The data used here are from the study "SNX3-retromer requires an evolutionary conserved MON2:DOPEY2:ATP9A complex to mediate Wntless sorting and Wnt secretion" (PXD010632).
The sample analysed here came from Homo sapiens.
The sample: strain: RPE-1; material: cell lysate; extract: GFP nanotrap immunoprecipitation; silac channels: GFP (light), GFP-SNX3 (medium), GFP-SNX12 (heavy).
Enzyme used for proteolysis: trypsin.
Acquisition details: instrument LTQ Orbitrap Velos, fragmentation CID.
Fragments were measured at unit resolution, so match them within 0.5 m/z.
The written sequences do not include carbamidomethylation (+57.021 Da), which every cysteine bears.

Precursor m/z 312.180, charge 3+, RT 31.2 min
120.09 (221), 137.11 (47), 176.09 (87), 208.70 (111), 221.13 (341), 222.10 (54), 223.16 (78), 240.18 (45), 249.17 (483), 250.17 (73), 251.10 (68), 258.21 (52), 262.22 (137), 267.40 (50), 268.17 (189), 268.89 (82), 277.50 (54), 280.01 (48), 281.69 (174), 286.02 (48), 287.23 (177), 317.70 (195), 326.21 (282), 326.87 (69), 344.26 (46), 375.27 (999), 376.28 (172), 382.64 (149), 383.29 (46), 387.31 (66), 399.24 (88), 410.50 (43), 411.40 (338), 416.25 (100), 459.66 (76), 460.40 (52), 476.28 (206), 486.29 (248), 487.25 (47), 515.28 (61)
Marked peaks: y5^2+ = 326.21 | Imm-F = 120.09 | b3 = 399.24 | y4^2+ = 268.89
Rank 1: K(+8)FDR(+10)QGR(+10)
Certainty: favoured, 80%
Alternatives: anything else - outside chance, 20%
Measured neutral mass: 933.518 Da